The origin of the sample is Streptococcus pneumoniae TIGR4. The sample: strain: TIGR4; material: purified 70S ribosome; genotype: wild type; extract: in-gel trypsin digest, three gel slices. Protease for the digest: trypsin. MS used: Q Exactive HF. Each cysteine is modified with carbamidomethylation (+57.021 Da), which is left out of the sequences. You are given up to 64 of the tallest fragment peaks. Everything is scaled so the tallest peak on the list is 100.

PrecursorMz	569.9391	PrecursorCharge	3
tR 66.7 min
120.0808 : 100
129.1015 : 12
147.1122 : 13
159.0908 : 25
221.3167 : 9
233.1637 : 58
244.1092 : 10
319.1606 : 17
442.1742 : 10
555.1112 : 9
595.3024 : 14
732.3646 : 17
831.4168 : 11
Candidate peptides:
1) FIEDGWEVHYIGDK (probable)
Modified residues: none | Elemental formula: C80H110N18O24 | Calculated mass: 1706.7940 Da | Share of listed intensity explained: 87% | From protein: UDP-N-acetylglucosamine--N-acetylmuramyl-(pentapeptide) pyrophosphoryl-undecaprenol N-acetylglucosamine transferase (murG, P0CB60) | Position in protein: 25-38 | Species: Streptococcus pneumoniae | Observed mass: 1706.795 Da | Residues the ladder does not order: F1-V8, Y10-I11, G12-D13
Fragment annotation: 120.08 immonium F; 129.10 y1-H2O; 147.11 y1; 159.09 immonium W; 233.16 a2; 244.11 int GW; 319.16 y3; 595.30 y5; 732.36 y6